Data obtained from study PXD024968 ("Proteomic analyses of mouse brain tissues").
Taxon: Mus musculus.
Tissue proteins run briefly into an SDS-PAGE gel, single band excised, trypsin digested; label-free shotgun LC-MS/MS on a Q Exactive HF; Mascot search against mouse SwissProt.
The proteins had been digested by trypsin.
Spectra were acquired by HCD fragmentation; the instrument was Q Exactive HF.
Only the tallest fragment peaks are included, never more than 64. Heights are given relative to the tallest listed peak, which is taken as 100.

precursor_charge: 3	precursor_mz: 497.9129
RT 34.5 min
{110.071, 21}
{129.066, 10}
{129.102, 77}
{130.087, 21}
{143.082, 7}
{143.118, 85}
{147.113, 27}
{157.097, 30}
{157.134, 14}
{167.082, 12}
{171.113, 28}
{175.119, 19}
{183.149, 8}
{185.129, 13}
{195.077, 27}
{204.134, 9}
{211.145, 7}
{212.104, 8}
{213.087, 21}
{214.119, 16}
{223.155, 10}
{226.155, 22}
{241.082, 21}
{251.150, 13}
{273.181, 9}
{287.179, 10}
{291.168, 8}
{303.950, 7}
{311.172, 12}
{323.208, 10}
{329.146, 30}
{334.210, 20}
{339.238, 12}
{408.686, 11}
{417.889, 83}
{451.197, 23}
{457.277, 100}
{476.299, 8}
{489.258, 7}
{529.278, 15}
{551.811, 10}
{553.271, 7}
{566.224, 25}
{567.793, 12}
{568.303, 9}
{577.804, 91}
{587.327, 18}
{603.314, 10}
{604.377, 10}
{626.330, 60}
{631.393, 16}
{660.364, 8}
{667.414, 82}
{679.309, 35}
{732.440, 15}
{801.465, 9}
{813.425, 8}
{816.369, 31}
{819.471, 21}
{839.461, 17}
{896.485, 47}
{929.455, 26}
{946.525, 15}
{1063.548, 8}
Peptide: (pyro)-QEPPKIHLDC(cam)SGK
Posterior probability: 99%
Mods: cyclisation to pyroglutamate on the N-terminus and carbamidomethylation on C10 | Precursor error: -1.3 ppm | Explained intensity: 43% | Cleavages seen: 11 of 12 | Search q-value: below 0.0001 | Precursor neutral mass: 1490.717 Da
Ions assigned:
Imm-H: 110.071
y(1)-H2O: 129.102
y(1)-NH3: 130.087
y(1): 147.113
y(2): 204.134
a(2): 213.087
b(2): 241.082
y(3): 291.168
internal PPK: 323.208
internal PKI: 339.238
y(7)²⁺: 408.686
y(11)³⁺: 417.889
y(4): 451.197
internal PKIH: 476.299
y(9)²⁺: 529.278
y(5): 566.224
y(10)²⁺: 577.804
y(11)²⁺: 626.330
y(6): 679.309
b(7): 813.425
y(7): 816.369
y(8): 929.455
Apparently also in the isolation window: VGGDPIPNVK (2+), giving b(2) 157.097, b(3) 214.119, b(4) 329.146, y(4) 457.277, y(6) 667.414, y(8) 839.461, y(9) 896.485